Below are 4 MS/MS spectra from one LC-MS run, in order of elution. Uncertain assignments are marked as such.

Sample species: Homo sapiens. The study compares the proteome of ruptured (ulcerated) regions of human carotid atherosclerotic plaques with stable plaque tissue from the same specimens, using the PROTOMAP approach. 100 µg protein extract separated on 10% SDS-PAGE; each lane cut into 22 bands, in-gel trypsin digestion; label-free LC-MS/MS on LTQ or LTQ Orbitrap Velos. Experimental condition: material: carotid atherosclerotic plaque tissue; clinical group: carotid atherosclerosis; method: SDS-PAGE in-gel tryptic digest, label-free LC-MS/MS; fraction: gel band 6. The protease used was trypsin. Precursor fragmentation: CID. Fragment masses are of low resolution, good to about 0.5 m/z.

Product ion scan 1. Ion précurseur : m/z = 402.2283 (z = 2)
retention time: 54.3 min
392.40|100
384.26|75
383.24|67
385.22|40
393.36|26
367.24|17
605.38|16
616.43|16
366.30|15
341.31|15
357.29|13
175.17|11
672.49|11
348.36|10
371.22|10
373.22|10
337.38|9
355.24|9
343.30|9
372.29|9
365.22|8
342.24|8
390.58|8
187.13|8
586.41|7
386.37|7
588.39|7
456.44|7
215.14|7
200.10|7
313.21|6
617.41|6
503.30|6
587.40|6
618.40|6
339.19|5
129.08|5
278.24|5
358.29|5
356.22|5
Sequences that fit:
1. EGILQSR selected as M+1, 0.30
2. none of these, 0.70
Precursor neutral mass: 802.442 Da (M+1 peak)
Identified fragments: y(1) (175.17), b(2) (187.13), y(6)^2 (337.38), y(3)-17 (373.22), parent-18^2 (392.40), y(4) (503.30), y(5) (616.43), y(5)+i (617.41)

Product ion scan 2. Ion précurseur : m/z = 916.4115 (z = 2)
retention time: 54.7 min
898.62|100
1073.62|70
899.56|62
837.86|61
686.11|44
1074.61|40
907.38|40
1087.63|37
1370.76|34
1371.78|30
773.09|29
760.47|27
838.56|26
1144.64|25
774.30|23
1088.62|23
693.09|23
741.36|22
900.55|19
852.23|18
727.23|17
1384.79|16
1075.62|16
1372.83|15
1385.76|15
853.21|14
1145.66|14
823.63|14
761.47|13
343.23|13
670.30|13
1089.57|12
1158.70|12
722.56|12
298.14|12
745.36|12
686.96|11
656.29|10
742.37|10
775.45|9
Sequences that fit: unassigned
Precursor neutral mass: 1830.808 Da

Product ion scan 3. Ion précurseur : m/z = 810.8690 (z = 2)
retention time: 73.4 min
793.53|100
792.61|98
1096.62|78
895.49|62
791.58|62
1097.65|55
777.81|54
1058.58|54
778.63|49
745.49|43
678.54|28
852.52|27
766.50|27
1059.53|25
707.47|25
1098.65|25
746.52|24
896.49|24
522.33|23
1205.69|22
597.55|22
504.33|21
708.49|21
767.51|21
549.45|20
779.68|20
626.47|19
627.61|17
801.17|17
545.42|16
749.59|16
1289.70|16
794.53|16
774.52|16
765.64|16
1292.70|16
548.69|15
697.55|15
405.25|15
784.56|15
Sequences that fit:
1. VGATSFYSTC[+71.0371]QSNGK, 0.70
2. none of these, 0.30
Precursor neutral mass: 1619.723 Da
Identified fragments: y(4) (405.25), b(6)-18 (545.42), y(12)^2 (697.55), y(6) (707.47), y(8) (895.49), y(9) (1058.58), y(9)+i (1059.53), y(10) (1205.69), y(11) (1292.70)

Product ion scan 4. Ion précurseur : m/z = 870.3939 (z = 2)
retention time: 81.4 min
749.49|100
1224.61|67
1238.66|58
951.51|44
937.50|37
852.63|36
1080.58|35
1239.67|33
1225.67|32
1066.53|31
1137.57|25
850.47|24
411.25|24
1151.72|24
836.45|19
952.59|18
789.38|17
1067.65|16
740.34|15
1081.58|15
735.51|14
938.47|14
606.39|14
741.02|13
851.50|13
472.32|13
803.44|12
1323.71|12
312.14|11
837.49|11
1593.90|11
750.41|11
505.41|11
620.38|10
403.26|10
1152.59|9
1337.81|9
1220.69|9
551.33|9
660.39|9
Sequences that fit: no confident match
Precursor neutral mass: 1738.773 Da